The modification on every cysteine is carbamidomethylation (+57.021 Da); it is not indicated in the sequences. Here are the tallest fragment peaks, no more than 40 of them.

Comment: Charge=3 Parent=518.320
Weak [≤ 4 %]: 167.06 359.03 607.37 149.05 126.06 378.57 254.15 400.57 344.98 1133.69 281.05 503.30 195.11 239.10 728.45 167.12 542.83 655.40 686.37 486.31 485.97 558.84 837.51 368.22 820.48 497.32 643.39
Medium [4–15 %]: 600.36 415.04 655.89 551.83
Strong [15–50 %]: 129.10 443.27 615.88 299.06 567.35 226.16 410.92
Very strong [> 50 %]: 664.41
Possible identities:
1. PKPPPAKPSRPRPK, 99%
Modified residues: none
Chemical formula: C71H121N23O16
Calculated monoisotopic mass: 1551.9362 Da
Explained intensity: 78%
Bond coverage: 7 of 13
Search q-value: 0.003
Precursor neutral mass: 1551.938 Da
Cleavage: one end was not made by the enzyme
Residues the ladder does not order: P5-K7, P8-R10, P11-R12, P13-K14
Fragment matches: 664.41 -> y12 2+, 129.10 -> y1-H2O, 443.27 -> y12 3+, 615.88 -> y11 2+, 567.35 -> y10 2+, 226.16 -> b2, 410.92 -> y11 3+, 655.89 -> y12-NH3 2+, 607.37 -> y11-NH3 2+, 1133.69 -> y10, 195.11 -> PP internal, 728.45 -> y13 2+, 167.12 -> PP-CO internal, 655.40 -> b12 2+, 486.31 -> y13 3+ isotope, 485.97 -> y13 3+, 558.84 -> y10-NH3 2+, 837.51 -> y7, 820.48 -> y7-NH3, 497.32 -> y4

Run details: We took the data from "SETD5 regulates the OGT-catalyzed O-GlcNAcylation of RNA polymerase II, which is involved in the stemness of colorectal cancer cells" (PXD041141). Origin (species): Homo sapiens. The study asks how SETD5 drives stemness of colorectal cancer cells and whether it mediates OGT-catalyzed O-GlcNAcylation of RNA polymerase II. For mass spectrometry, Flag-tagged SETD5 was expressed in HEK293T cells together with OGT under OGA inhibitor (Thiamet-G) treatment, immunoprecipitated, and gel-digested to map its O-GlcNAcylation sites. Recorded for this sample: material: cells; genotype: overexpression of Flag-tagged SETD5 and OGT; treatment: Thiamet-G (OGA inhibitor); extract: anti-FLAG immunoprecipitation, SETD5 gel band in-gel tryptic digest. For digestion, trypsin was used. Instrument and fragmentation method: Orbitrap Fusion Lumos, HCD.